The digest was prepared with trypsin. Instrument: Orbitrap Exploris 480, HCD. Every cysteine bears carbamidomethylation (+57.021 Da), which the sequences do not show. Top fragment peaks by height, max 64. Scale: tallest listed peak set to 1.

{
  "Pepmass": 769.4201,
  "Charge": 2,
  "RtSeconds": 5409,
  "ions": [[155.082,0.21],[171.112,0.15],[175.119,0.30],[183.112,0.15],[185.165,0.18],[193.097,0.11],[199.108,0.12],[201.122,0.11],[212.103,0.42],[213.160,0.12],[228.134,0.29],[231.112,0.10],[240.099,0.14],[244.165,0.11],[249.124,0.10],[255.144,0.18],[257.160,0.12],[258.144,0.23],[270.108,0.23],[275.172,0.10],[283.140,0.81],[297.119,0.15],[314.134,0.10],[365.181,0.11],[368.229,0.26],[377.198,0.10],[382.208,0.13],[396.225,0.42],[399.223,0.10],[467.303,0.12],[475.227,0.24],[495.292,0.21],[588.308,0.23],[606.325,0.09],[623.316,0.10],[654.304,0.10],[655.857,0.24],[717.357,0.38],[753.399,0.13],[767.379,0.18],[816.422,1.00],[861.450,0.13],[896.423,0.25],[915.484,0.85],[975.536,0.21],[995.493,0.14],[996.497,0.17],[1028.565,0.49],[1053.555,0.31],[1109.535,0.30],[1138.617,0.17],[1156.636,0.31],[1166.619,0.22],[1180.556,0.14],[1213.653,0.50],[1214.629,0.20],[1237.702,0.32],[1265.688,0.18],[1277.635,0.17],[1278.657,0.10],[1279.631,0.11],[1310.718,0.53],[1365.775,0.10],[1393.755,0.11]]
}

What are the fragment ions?
y1 +R	175.119
y4 +GNE	475.227
y5 +I	588.308
y6 +E	717.357
y7 +V	816.422
y8 +V	915.484
y9 +L	1028.565
y11 +GA	1156.636
y12 +G	1213.653
y13 +P	1310.718
y13²⁺	655.857
b2 +LN	228.134
b4 +PG	382.208
y11-H2O	1138.617
b4-NH3	365.181
b7-NH3	606.325
int. PGG	212.103
int. PGGA	283.140
int. PGGAL	396.225
int. VEIG	399.223
int. PGGALV	495.292

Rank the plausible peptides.
LNPGGALVVEIGNER (0.99)